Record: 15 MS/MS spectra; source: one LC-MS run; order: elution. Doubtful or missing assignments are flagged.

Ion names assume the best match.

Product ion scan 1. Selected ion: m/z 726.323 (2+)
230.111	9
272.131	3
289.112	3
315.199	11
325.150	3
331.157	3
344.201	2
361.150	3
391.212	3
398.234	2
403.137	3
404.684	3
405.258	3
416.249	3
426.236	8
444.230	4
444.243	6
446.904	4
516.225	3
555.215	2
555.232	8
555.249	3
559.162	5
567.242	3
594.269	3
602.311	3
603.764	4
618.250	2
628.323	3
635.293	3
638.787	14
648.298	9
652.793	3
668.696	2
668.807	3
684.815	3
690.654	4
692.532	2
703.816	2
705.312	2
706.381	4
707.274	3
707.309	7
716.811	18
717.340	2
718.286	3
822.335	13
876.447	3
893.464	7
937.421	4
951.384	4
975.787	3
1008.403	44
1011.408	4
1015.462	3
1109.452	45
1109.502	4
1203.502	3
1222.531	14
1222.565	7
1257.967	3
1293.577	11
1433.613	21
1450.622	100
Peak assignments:
y6: 707.309
y7: 822.335
y8: 951.384
y9: 1008.403
y10: 1109.452
y10++: 555.232
y11: 1222.531
y12: 1293.577
b3: 230.111
b5: 444.243
y12-NH3++: 638.787
b5-H2O: 426.236
a5: 416.249
Putative peptide: SAALTGEDNADTMR (confidence 99%)
Share of listed intensity explained: 38%

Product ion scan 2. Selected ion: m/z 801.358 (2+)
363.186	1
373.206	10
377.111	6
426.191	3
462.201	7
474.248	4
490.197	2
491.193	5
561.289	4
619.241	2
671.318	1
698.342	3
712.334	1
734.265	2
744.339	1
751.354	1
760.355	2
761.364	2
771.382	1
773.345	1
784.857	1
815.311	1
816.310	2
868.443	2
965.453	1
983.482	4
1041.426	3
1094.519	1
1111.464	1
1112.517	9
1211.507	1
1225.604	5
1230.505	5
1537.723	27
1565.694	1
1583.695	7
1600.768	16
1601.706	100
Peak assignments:
y3: 373.206
y4: 474.248
y5: 561.289
y6: 698.342
y8: 868.443
y9: 983.482
y10: 1112.517
y11: 1225.604
y13++: 744.339
b4: 377.111
b5: 490.197
b6: 619.241
b7: 734.265
b10: 1041.426
y9-H2O: 965.453
y10-H2O: 1094.519
y13-CH4SO++: 712.334
b8-H2O: 815.311
b12-H2O: 1211.507
a5: 462.201
precursor: 1601.706
Putative peptide: GGM[Oxidation]DIEDVAHSTPEK (confidence 99%)
Share of listed intensity explained: 68%

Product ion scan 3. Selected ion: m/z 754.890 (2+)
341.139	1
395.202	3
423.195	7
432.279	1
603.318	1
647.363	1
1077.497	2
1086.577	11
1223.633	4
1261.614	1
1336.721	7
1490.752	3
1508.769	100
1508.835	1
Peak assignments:
y4: 432.279
y6: 647.363
y10: 1086.577
y11: 1223.633
y12: 1336.721
b4: 423.195
b10: 1077.497
b12: 1261.614
y11-H2O++: 603.318
a4: 395.202
precursor: 1508.769
Putative peptide: GDLHPDQVSQIATK (confidence 90%)
Share of listed intensity explained: 97%

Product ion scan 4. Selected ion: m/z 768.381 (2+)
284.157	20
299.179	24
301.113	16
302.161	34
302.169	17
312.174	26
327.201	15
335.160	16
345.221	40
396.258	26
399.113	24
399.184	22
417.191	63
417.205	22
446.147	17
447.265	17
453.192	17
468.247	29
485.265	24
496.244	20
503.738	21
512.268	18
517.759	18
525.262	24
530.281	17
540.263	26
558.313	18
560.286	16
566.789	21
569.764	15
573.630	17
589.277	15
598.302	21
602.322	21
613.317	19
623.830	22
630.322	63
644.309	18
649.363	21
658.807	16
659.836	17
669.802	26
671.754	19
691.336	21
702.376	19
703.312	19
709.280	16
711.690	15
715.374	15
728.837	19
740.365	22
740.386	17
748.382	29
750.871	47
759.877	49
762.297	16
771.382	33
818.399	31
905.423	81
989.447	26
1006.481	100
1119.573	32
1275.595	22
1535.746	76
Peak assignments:
y3: 345.221
y8: 818.399
y9: 905.423
y10: 1006.481
y10++: 503.738
y11: 1119.573
y11++: 560.286
b3: 302.169
b4: 417.191
b5: 530.281
y10-NH3: 989.447
y13-NH3++: 658.807
b3-H2O: 284.157
b4-H2O: 399.184
b5-H2O: 512.268
b6-H2O: 613.317
b8-H2O: 771.382
precursor-NH3++: 759.877
precursor: 1535.746
Putative peptide: TTVDLTSADGQ[Deamidated]TGLR (confidence 75%) / anything else (confidence 25%)

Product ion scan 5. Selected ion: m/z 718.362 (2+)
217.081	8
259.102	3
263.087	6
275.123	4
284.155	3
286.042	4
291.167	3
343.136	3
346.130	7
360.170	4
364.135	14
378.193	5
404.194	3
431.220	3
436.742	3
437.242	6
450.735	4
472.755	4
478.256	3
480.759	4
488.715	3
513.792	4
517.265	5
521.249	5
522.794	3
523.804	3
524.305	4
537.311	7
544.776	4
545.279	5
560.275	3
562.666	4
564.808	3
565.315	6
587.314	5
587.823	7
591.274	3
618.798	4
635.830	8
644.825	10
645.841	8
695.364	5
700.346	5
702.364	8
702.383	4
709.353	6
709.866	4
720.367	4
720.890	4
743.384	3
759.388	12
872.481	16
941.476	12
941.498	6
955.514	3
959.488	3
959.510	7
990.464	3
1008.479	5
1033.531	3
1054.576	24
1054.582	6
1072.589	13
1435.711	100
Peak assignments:
y2: 263.087
y3: 364.135
y9: 1008.479
b5: 565.315
b6: 702.364
b7: 759.388
b8: 872.481
b8++: 436.742
b9: 959.510
b10: 1072.589
b11++: 587.314
b12++: 644.825
y3-H2O: 346.130
y9-H2O: 990.464
b9-H2O: 941.498
b10-H2O: 1054.576
b12-H2O++: 635.830
a5: 537.311
precursor-H2O++: 709.353
precursor: 1435.711
Putative peptide: SLNLHHGLSITDE (confidence 99%)
Share of listed intensity explained: 58%

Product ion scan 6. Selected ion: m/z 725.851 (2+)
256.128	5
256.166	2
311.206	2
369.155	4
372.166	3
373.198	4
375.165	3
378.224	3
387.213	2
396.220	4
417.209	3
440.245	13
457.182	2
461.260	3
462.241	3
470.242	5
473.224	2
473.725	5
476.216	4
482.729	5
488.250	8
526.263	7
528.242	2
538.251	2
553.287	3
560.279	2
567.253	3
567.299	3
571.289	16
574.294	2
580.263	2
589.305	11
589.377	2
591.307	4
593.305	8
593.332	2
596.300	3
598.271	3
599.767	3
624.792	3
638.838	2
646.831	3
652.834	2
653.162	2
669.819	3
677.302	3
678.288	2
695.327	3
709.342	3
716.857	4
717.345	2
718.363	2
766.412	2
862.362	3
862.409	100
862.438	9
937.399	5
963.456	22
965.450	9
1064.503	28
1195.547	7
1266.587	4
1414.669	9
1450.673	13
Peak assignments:
y5: 593.305
y8: 862.409
y9: 963.456
y10: 1064.503
y11: 1195.547
y11++: 598.271
y12: 1266.587
b3: 256.166
b4: 387.213
b5: 488.250
b6: 589.305
y9-H2O++: 473.224
y9-NH3++: 473.725
y12-H2O++: 624.792
b5-H2O: 470.242
b6-H2O: 571.289
precursor-H2O++: 716.857
precursor-NH3++: 717.345
internal-TPG: 256.128
Putative peptide: ALAMTTPGDTSMVR (confidence 90%)
Share of listed intensity explained: 58%

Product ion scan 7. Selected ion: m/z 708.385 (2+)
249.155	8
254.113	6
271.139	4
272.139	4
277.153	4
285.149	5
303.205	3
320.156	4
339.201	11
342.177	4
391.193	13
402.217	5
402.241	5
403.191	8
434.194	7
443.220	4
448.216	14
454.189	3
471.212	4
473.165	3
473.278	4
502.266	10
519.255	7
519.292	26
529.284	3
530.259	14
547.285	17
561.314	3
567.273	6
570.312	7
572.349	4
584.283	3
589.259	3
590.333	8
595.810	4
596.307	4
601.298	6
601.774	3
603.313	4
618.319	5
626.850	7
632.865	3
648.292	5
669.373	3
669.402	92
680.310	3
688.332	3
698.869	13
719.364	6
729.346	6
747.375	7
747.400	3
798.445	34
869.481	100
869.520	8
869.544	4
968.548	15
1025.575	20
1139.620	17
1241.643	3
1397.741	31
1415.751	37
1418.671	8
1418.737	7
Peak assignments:
y3: 402.241
y4: 473.278
y5: 572.349
y6: 669.402
y7: 798.445
y8: 869.481
y9: 968.548
y10: 1025.575
y11: 1139.620
y11++: 570.312
y12++: 626.850
b2: 277.153
b3: 391.193
b4: 448.216
b5: 547.285
b6: 618.319
b7: 747.375
b12: 1241.643
y11-H2O++: 561.314
b5-H2O: 529.284
b5-NH3: 530.259
b6-NH3: 601.298
b7-H2O: 729.346
a5: 519.292
a7: 719.364
precursor: 1415.751
internal-NGV: 271.139
internal-NGVA: 342.177
Putative peptide: YLNGVAEPVANIR (confidence 99%)
Share of listed intensity explained: 69%

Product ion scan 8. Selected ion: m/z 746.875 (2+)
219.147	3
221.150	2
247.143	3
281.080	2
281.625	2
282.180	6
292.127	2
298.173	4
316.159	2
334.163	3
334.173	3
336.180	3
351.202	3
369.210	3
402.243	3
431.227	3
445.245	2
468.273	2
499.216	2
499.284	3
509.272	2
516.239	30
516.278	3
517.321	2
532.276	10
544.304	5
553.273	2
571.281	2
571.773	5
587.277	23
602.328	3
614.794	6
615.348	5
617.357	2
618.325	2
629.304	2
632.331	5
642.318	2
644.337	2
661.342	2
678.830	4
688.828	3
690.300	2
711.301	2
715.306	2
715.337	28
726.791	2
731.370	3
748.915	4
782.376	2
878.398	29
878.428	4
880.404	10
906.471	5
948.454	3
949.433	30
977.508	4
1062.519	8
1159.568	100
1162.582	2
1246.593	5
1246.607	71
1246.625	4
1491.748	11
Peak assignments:
y4: 516.239
y5: 587.277
y6: 715.337
y7: 878.398
y8: 949.433
y9: 1062.519
y10: 1159.568
y11: 1246.607
b2: 247.143
b3: 334.173
b4: 431.227
b5: 544.304
b6: 615.348
b8: 906.471
b9: 977.508
y4-NH3: 499.216
y10-H2O++: 571.281
y10-NH3++: 571.773
y11-H2O++: 614.794
a2: 219.147
internal-PIA: 282.180
internal-YQ: 292.127
internal-SPI: 298.173
internal-SPIA: 369.210
internal-PIAY: 445.245
internal-PIAYQA: 644.337
Putative peptide: FVSPIAYQAPQ[Deamidated]DR (confidence 95%)
Share of listed intensity explained: 75%

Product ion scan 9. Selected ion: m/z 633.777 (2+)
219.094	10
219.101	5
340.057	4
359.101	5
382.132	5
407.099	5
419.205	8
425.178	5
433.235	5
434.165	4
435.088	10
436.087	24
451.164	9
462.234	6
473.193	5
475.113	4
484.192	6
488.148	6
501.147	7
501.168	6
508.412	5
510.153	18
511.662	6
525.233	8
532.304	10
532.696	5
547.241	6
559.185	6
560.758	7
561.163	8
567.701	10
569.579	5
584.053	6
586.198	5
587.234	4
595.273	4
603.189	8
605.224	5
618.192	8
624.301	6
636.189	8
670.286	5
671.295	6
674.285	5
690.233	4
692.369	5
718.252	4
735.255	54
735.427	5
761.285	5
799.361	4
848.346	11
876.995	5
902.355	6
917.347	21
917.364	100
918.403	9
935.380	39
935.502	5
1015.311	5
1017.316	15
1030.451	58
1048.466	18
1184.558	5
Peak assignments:
y2: 219.094
y5: 532.304
b6: 636.189
b7: 735.255
b8: 848.346
b9: 935.380
b10: 1048.466
b3-H2O: 359.101
b5-H2O: 561.163
b6-H2O: 618.192
b9-H2O: 917.364
b10-H2O: 1030.451
Putative peptide: DM[Oxidation]NSDGVISLAE (confidence 60%) / anything else (confidence 40%)

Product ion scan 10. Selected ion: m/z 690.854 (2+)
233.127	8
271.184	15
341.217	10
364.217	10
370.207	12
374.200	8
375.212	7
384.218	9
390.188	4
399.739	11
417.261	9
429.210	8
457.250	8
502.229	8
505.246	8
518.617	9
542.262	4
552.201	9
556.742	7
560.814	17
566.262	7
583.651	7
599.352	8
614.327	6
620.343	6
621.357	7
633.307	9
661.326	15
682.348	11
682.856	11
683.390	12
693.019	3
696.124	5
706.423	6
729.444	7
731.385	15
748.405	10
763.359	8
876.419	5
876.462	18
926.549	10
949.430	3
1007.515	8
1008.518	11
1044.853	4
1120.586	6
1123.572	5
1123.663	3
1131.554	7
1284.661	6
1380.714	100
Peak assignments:
y5: 620.343
y6: 748.405
y7: 876.462
y8: 1007.515
y9: 1120.586
b3: 374.200
b4: 505.246
b5: 633.307
y6-NH3: 731.385
a2: 233.127
precursor-NH3++: 682.348
Putative peptide: PYLMQQGFIQR (confidence 99%)
Share of listed intensity explained: 21%

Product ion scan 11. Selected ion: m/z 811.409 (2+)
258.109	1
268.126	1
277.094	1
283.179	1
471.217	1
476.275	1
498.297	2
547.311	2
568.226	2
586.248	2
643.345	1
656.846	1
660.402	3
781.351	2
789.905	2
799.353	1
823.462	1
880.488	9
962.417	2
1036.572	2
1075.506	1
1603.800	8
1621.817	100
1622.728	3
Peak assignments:
y4: 476.275
y5: 547.311
y6: 660.402
y7: 823.462
y8: 880.488
y10: 1036.572
b6: 471.217
b7: 586.248
b10: 799.353
b11: 962.417
b12: 1075.506
b7-H2O: 568.226
b10-H2O: 781.351
precursor: 1621.817
Putative peptide: PGTGGTDGVGYLASTLR (confidence 90%)
Share of listed intensity explained: 85%

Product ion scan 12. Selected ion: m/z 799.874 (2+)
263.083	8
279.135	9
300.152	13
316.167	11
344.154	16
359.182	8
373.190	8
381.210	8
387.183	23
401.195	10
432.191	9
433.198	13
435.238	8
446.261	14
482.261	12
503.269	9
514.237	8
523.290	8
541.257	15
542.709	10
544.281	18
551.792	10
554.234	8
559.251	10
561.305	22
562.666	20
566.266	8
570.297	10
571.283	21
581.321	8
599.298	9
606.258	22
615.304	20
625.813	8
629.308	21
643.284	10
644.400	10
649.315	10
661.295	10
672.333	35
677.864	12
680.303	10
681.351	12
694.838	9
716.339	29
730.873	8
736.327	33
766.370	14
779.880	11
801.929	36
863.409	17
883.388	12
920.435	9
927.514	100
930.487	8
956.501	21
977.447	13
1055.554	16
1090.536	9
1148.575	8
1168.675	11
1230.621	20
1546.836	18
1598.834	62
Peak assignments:
y2: 279.135
y8: 736.327
y9: 883.388
b4: 387.183
b7: 716.339
b8: 863.409
b9: 920.435
b10: 977.447
y7-CH4SO: 615.304
y7-H2O: 661.295
b5-H2O: 482.261
Putative peptide: VTDAIDTFGGGTANLM[Oxidation] (confidence 90%)
Share of listed intensity explained: 19%

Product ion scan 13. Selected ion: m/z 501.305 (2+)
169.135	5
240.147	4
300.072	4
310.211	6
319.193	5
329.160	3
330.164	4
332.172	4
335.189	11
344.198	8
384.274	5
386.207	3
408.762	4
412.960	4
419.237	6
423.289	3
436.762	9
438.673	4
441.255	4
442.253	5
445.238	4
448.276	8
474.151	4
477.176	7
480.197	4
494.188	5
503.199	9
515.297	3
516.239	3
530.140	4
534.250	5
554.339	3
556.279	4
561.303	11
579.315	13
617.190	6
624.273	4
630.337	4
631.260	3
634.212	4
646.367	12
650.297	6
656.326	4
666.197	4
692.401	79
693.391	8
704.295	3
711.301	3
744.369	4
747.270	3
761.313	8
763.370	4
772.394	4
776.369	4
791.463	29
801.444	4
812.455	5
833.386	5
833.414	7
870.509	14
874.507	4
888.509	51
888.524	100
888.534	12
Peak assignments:
y3: 335.189
y4: 448.276
y5: 579.315
y6: 692.401
y7: 791.463
y8: 888.524
b3: 310.211
b4: 423.289
b5: 554.339
y5-H2O: 561.303
y8-H2O: 870.509
internal-VIM: 344.198
Putative peptide: IPVIMLTSK (confidence 99%)
Share of listed intensity explained: 49%

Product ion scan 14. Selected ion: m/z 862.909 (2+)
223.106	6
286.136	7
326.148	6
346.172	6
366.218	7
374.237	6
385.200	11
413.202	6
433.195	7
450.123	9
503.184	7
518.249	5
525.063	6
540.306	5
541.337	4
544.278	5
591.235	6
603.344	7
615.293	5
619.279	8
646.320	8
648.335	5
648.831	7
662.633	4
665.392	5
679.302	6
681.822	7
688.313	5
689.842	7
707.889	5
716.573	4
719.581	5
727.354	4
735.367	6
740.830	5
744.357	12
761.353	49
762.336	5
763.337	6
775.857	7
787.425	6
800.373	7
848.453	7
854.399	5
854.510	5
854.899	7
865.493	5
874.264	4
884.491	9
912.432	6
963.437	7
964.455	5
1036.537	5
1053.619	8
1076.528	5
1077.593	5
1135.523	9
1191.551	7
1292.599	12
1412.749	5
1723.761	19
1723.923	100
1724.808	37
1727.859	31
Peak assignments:
y7: 761.353
y9: 963.437
y10: 1076.528
y11: 1191.551
y12: 1292.599
b3: 286.136
b9: 964.455
b7-H2O: 744.357
precursor-NH3++: 854.399
precursor-NH3++ isotope: 854.899
Putative peptide: DGLFTN[Deamidated]LTTGSDVNNR (confidence 80%) / anything else (confidence 20%)

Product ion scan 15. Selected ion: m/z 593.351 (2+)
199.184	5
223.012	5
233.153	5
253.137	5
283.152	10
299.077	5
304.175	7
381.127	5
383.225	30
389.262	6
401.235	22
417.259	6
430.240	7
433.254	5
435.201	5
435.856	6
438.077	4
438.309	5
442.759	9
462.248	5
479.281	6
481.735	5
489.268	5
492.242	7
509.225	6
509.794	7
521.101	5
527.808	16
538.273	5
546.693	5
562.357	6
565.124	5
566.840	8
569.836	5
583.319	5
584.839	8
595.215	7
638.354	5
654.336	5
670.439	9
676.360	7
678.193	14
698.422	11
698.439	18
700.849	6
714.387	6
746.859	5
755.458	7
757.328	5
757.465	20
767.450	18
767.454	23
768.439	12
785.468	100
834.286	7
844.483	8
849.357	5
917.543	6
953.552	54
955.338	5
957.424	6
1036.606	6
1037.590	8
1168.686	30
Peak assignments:
y2: 233.153
y4: 401.235
b2: 304.175
b3: 417.259
b6: 698.439
b7: 785.468
b9: 953.552
b10++: 527.808
y4-H2O: 383.225
b7-H2O: 767.454
b7-NH3: 768.439
b8-NH3++: 433.254
b10-H2O: 1036.606
b10-NH3: 1037.590
a3: 389.262
a6: 670.439
precursor-NH3++: 584.839
Putative peptide: RFLPALSPATL (confidence 99%)
Share of listed intensity explained: 50%

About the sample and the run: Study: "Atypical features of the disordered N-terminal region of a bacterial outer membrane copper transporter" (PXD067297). Sample from Caulobacter vibrioides NA1000. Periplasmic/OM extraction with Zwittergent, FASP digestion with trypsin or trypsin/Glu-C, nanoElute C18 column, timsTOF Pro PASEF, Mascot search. Conditions of this sample: strain: NA1000; medium: PYE. The proteins were cleaved with trypsin. Which instrument? timsTOF Pro.